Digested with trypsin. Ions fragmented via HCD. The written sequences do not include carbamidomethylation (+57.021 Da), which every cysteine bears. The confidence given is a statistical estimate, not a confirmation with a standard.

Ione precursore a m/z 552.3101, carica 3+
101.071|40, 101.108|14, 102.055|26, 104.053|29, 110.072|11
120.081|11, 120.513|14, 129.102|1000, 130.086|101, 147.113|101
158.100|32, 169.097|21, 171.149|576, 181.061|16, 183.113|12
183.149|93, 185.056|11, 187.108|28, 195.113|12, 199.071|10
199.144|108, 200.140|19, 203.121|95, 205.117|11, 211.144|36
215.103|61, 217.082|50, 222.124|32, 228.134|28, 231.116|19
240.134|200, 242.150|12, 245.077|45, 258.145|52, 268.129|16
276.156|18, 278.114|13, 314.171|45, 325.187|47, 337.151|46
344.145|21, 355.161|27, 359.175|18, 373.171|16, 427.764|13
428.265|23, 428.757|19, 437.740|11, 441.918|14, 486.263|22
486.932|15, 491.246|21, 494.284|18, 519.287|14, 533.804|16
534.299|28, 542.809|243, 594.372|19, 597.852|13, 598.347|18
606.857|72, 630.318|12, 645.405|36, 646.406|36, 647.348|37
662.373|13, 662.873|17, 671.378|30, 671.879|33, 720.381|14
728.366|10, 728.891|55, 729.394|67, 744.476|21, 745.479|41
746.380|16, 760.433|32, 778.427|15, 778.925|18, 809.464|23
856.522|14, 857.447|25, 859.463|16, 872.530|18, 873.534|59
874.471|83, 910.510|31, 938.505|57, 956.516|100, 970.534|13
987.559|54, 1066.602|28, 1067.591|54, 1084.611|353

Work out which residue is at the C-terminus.
That is lysine (K).

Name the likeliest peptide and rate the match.
1. VVDEKPLNIRSQEK (prob. 0.99)

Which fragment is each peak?
y(1)-18 129.102; a(2) 171.149; y(9) 1084.611; y(9)^2+ 542.809; b(2) 199.144; y(1) 147.113; y(1)-17 130.086; int. PL-28 183.149; y(7) 874.471; y(10)^2+ 606.857; y(12)^2+ isotope 729.394; int. VD 215.103; y(12)^2+ 728.891; y(8) 987.559; y(9)-17 1067.591; y(2)-18 258.145; int. DE-28 217.082; int. PLN 325.187; int. DE 245.077; b(3) 314.171; imm. Q 101.071; y(5) 647.348; int. PL 211.144; y(11)^2+ isotope 671.879; y(6) 760.433; y(11)^2+ 671.378; int. LN 228.134; y(9)-17^2+ 534.299; int. VD-28 187.108; y(9)-18 1066.602; int. DEK-18 355.161; imm. E 102.055; y(7)-17 857.447; y(12)^3+ 486.263; y(4) 491.246; int. VDE 344.145; int. LN-28 200.140; int. PLNIR 594.372; y(2) 276.156; y(8)^2+ 494.284; y(10)-17^2+ 598.347; y(13)^2+ isotope 778.925; y(11)-18^2+ isotope 662.873; int. DEK 373.171; y(9)-18^2+ 533.804; y(13)^2+ 778.427; imm. K 101.108; y(13)^3+ 519.287; y(12)-17^2+ 720.381; y(8)-17 970.534; y(11)-18^2+ 662.373; y(10)-18^2+ 597.852; y(5)-17 630.318; y(7)^2+ 437.740